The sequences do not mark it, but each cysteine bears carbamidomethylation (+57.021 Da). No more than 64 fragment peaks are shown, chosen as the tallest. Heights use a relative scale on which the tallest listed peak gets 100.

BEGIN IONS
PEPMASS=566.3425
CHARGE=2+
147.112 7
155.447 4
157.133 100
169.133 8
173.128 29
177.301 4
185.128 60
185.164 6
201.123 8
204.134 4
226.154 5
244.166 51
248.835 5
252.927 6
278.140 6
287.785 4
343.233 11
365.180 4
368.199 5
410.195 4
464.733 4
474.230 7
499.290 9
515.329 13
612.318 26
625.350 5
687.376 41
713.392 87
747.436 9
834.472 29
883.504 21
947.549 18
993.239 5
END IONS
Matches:
  ALLSTGFVVPK (near certain, 99%)
Modifications: none
Chemical formula: C54H90N12O14
Monoisotopic mass: 1130.6699 Da
Error: +0.4 ppm
Backbone bonds with an ion: 6 of 10
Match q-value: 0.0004
From protein: Multifunctional protein pyr-1 (pyr-1, Q18990)
Peak labels:
* 147.112 = y1
* 157.133 = a2
* 173.128 = int(LS-28)
* 185.128 = b2
* 201.123 = int(LS)
* 226.154 = y2-18
* 244.166 = y2
* 343.233 = y3
* 747.436 = y7
* 834.472 = y8
* 947.549 = y9

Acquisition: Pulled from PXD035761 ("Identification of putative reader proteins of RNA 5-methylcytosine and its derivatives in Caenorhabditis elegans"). The sample originates from Caenorhabditis elegans. Sample details: material: whole worm lysate, RNA bait pulldown; time: gravid adult; medium: NGM plates with E. coli HB101. Digested with trypsin. Acquisition instrument: Q Exactive. The peak lists were processed by MaxQuant, which moves fragments of known charge to their 1+ m/z.